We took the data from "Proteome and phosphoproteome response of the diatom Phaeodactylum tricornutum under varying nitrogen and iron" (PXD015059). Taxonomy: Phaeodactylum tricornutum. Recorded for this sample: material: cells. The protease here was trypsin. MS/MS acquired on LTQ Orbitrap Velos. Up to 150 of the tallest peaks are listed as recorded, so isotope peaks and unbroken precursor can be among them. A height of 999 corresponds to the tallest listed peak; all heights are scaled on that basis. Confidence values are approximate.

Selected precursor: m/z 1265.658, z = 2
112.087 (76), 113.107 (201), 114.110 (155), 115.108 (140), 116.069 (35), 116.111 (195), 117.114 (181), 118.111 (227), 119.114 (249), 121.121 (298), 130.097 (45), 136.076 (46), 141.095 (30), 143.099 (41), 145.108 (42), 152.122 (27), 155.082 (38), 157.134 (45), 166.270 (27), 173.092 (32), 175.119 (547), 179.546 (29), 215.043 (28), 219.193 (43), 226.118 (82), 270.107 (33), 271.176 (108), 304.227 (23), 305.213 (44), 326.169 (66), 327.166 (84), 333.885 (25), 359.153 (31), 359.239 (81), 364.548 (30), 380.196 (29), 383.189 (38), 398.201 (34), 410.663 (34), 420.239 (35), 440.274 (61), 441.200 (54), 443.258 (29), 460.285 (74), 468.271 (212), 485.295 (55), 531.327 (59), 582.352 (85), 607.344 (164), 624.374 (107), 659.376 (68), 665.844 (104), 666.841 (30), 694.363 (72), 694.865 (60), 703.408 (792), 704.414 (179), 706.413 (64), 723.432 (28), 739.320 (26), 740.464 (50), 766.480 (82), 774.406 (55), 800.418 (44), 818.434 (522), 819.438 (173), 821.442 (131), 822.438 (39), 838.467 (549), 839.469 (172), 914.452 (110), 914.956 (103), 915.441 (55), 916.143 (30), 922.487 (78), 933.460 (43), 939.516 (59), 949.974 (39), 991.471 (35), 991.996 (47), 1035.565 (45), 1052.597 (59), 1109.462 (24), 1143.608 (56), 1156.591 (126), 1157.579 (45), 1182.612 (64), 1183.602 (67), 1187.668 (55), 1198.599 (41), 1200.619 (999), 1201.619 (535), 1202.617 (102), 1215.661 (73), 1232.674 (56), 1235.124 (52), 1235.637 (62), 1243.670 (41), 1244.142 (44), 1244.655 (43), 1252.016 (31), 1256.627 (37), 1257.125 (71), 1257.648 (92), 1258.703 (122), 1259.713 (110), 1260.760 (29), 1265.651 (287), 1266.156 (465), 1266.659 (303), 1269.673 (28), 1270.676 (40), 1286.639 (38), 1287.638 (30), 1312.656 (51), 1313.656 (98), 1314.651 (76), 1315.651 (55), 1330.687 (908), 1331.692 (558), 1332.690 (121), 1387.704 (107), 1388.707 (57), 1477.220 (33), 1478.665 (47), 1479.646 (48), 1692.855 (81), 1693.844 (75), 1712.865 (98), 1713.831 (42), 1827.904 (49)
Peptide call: (itraq8)-YRVDTLYDGPLDDATATAIR
Chance of being right: 99%
Not ruled out: none found
Calculated mass: 2529.3018 Da
Bond coverage: 17 of 19
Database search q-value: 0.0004
Protein match: Tr-type G domain-containing protein (PTTT1_LOCUS10886, A0A8J9X1A3)
Peak labels:
175.119,y1
359.239,y3
460.285,y4
531.327,y5
703.408,y7
818.434,y8
933.460,y9
1143.608,y11
1200.619,y12
1692.855,y16
468.271,b1
624.374,b2
723.432,b3
838.467,b4
939.516,b5
1052.597,b6
1215.661,b7
1330.687,b8
1387.704,b9
1712.865,b12
1827.904,b13
914.452,b13++
949.974,b14++
271.176,y2-NH3
443.258,y4-NH3
800.418,y8-H2O
915.441,y9-H2O
1182.612,y12-H2O
1183.602,y12-NH3
607.344,b2-NH3
706.413,b3-NH3
821.442,b4-NH3
922.487,b5-NH3
1035.565,b6-NH3
1313.656,b8-NH3
440.274,a1
1187.668,a7
1257.125,p-NH3++
1265.651,p++
155.082,int(GP)
173.092,int(AT)
270.107,int(DGP)
326.169,int(PLD)
359.153,int(DATA)
383.189,int(DGPL)
112.087,imm. R-NH3
136.076,imm. Y
305.213,cleaved tag
113.107,tag reporter
114.110,tag reporter
115.108,tag reporter
116.111,tag reporter
117.114,tag reporter
118.111,tag reporter
119.114,tag reporter
121.121,tag reporter
704.414,y7 isotope
819.438,y8 isotope
822.438,b4-NH3 isotope
839.469,b4 isotope
914.956,b13++ isotope
1201.619,y12 isotope
1202.617,y12 2nd isotope
1266.156,p++ isotope
1266.659,p++ 2nd isotope
1314.651,b8-NH3 isotope
1315.651,b8-NH3 2nd isotope
1331.692,b8 isotope
1332.690,b8 2nd isotope
1388.707,b9 isotope
1693.844,y16 isotope